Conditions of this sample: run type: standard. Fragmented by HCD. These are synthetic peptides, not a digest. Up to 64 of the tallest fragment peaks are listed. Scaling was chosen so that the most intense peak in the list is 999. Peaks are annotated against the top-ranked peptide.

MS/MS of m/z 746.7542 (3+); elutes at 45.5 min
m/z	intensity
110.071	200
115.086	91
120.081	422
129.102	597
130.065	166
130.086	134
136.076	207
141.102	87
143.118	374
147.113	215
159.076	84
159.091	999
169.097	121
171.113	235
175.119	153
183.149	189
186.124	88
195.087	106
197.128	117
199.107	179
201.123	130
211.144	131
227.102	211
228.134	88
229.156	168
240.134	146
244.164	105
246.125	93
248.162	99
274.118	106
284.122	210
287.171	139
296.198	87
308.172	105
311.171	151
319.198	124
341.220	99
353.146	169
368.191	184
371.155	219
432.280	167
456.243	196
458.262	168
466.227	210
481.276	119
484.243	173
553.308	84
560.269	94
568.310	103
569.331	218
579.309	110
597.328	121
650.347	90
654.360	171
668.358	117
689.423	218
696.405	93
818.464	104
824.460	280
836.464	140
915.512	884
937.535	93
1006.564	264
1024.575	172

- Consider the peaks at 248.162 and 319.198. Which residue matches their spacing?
  Taking the difference yields 71.036, in agreement with alanine (A), residue mass 71.037.

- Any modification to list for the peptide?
  None to report.

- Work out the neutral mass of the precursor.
  First m/z − 1.00728, then × 3: 2237.241 Da.

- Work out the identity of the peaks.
  * 159.091 = immonium W
* 915.512 = y9
* 129.102 = y1-H2O
* 143.118 = a2
* 824.460 = b9
* 1006.564 = b11-H2O
* 171.113 = b2
* 371.155 = internal PEGS
* 689.423 = y7
* 147.113 = y1
* 227.102 = internal PE
* 284.122 = internal PEG
* 183.149 = internal IP-CO
* 368.191 = internal PAAQ
* 199.107 = internal PE-CO
* 484.243 = internal PEGSI
* 1024.575 = b11
* 458.262 = y9²⁺
* 432.280 = y4
* 311.171 = b4-H2O
* 240.134 = internal PAA
* 287.171 = internal TGK
* 130.086 = y1-NH3
* 211.144 = internal IP
* 201.123 = internal VT
* 319.198 = y3
* 169.097 = internal PA
* 597.328 = b12-NH3²⁺
* 481.276 = internal PAAQI
* 274.118 = internal SW
* 244.164 = a3
* 818.464 = y8
* 568.310 = internal PAAQIS
* 248.162 = y2
* 696.405 = b8
* 937.535 = b10
* 246.125 = internal SW-CO
* 186.124 = internal GK
* 141.102 = internal PA-CO
* 159.076 = internal TG

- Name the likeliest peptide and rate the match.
  1) AVTGKPAAQISWIPEGSILATK, high